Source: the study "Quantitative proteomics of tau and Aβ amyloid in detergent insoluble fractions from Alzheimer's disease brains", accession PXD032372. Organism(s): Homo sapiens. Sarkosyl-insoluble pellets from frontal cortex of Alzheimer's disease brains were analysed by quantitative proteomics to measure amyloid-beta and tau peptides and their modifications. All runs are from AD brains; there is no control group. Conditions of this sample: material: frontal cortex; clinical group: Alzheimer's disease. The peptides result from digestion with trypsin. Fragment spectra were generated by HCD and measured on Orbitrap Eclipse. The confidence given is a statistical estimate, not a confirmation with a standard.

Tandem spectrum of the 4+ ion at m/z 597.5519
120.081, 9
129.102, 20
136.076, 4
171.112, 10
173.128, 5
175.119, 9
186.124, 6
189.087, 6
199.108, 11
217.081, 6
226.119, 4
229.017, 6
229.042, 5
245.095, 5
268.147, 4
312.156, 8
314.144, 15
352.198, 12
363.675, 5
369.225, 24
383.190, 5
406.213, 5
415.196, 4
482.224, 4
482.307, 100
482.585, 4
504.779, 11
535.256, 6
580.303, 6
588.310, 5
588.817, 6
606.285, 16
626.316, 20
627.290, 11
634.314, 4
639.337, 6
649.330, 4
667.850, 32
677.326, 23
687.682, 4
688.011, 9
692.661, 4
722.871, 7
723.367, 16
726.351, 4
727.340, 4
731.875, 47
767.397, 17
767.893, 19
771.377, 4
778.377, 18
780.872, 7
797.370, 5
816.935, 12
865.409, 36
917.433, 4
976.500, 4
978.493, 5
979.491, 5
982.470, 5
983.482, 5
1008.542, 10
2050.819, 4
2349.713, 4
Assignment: GAPTPSPM(+15.99)VAQGTQTPHRPSTPR - 75% / GAPTPSP(+15.99)MVAQGTQTPHRPSTPR - 10% / GAPTP(+15.99)SPMVAQGTQTPHRPSTPR - 5%
Organism: Homo sapiens
Neutral mass: 2386.178 Da
Peak labels for the leading candidate: y1+ at 175.12; y10++ at 588.82; y11++ at 639.34; y12++ at 667.85; y13++ at 731.88; y14++ at 767.40; y15++ at 816.94; y17+++ at 626.32; y19+++ at 687.68; b3+ at 226.12; y10-NH3++ at 580.30; y13-H2O++ at 722.87; y13-NH3++ at 723.37; b5-H2O+ at 406.21; int PTPS at 383.19; int QGTQ at 415.20; y14++ iso1 at 767.89